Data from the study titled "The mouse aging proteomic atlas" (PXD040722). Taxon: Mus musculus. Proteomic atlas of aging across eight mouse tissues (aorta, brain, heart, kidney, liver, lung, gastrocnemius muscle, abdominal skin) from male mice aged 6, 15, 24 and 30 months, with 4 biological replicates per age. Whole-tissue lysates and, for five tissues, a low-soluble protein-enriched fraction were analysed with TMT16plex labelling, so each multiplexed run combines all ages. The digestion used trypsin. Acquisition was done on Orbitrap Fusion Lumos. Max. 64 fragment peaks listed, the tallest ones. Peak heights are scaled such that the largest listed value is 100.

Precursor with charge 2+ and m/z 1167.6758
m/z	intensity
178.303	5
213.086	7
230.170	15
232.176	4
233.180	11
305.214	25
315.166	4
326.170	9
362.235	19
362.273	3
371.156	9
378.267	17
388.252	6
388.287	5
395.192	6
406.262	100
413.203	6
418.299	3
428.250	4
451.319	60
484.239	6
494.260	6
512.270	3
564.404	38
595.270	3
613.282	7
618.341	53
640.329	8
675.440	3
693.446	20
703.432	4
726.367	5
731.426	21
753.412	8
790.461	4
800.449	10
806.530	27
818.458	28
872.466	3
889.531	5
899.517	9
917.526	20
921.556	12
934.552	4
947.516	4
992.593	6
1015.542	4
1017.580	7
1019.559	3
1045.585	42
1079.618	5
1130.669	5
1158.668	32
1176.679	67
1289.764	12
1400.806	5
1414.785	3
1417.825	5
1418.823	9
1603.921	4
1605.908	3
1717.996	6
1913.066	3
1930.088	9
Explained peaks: 451.319 -> y1 +K[TMTpro] | 564.404 -> y2 +L | 693.446 -> y3 +E | 806.530 -> y4 +L | 921.556 -> y5 +D | 992.593 -> y6 +A | 1079.618 -> y7 +S | 1176.679 -> y8 +P | 1289.764 -> y9 +L | 1417.825 -> y10 +Q | 1603.921 -> y12 +SV | 406.262 -> b1 +[TMTpro]-T | 618.341 -> b3 +PD | 731.426 -> b4 +L | 818.458 -> b5 +S | 917.526 -> b6 +V | 1045.585 -> b7 +Q | 1158.668 -> b8 +L | 675.440 -> y3-18 | 1400.806 -> y10-17 | 800.449 -> b5-18 | 899.517 -> b6-18 | 378.267 -> a1 | 703.432 -> a4 | 790.461 -> a5 | 889.531 -> a6 | 1130.669 -> a8 | 213.086 -> internal PD | 315.166 -> internal SVQ | 326.170 -> internal PDL | 371.156 -> internal PSAD | 413.203 -> internal PDLS | 428.250 -> internal LSVQ | 484.239 -> internal PSADL | 512.270 -> internal PDLSV | 613.282 -> internal PSADLE | 640.329 -> internal PDLSVQ | 305.214 -> tag ion
Assignment: [TMTpro]-TPDLSVQLPSADLELK[TMTpro]
Confidence in the match: secure, 99%
Formula: C92[13C]14H178N20[15N]4O33 | Error: +1.3 ppm | Intensity explained: 81% | Bond coverage: 14 of 15 | From protein: AHNAK nucleoprotein 2 (Ahnak2, A0A7N9VR94) | Order not shown by the fragments: P2-D3